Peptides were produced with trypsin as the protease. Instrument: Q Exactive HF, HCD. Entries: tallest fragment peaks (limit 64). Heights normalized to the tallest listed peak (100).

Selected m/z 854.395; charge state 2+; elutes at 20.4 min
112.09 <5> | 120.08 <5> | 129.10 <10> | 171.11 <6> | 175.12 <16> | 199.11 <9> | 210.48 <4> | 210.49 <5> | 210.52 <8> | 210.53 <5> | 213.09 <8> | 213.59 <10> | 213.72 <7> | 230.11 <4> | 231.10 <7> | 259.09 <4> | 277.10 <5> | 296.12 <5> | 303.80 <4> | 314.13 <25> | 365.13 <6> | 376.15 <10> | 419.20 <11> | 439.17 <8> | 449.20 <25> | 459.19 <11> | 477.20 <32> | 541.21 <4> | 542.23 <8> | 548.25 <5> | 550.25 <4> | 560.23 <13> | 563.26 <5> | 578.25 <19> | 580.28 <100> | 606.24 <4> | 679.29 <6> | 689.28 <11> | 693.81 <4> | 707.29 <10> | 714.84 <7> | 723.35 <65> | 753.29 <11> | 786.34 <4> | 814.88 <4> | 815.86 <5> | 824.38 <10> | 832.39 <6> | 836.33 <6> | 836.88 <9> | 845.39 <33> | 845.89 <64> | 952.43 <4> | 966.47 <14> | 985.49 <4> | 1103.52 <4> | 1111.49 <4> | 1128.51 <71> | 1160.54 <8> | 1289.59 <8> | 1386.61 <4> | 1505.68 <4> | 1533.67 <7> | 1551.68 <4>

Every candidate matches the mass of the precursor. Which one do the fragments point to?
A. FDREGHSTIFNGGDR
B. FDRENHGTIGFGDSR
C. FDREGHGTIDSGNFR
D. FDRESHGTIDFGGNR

C, peptide FDREGHGTIDSGNFR. Looking at matched b and y ions, we get 9 for A, 7 for B, 13 for C and 7 for D.

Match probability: 0.99
Fragment matches:
mz,ion
580.28,y5
1128.51,b10
723.35,y13 2+
845.89,prec-NH3 2+
845.39,prec-H2O 2+
175.12,y1
966.47,y9
419.20,b3
1289.59,y12
1160.54,y11
1533.67,b14
714.84,y13-NH3 2+
548.25,b4
563.26,y5-NH3
120.08,imm(F)
112.09,imm(R-NH3)
1386.61,b13
693.81,b13 2+
1505.68,a14
1111.49,b10-NH3
1103.52,y10